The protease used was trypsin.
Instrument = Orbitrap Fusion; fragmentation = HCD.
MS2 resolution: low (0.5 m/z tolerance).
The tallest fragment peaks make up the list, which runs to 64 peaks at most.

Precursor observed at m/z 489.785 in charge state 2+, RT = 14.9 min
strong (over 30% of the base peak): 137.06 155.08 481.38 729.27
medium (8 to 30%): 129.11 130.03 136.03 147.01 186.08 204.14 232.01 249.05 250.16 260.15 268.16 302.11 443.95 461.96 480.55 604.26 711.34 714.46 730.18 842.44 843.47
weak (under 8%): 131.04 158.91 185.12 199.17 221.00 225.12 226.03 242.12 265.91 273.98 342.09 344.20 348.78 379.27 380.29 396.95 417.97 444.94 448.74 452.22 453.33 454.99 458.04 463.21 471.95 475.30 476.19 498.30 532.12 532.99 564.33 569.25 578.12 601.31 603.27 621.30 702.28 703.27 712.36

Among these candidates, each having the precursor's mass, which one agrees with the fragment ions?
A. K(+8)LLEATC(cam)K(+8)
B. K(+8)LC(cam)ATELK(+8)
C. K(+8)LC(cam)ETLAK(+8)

B, which is K(+8)LC(cam)ATELK(+8). Count of matched b and y ions: 4 for A, 10 for B and 7 for C.

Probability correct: 99%
Annotation: y1-H2O (137.06), y1 (155.08), y2 (268.16), y3-H2O (379.27), parent-H2O++ (480.55), y4 (498.30), b5-H2O (564.33), y5 (569.25), b6 (711.34), y6 (729.27), y6 M+1 (730.18), y7 (842.44), y7 M+1 (843.47)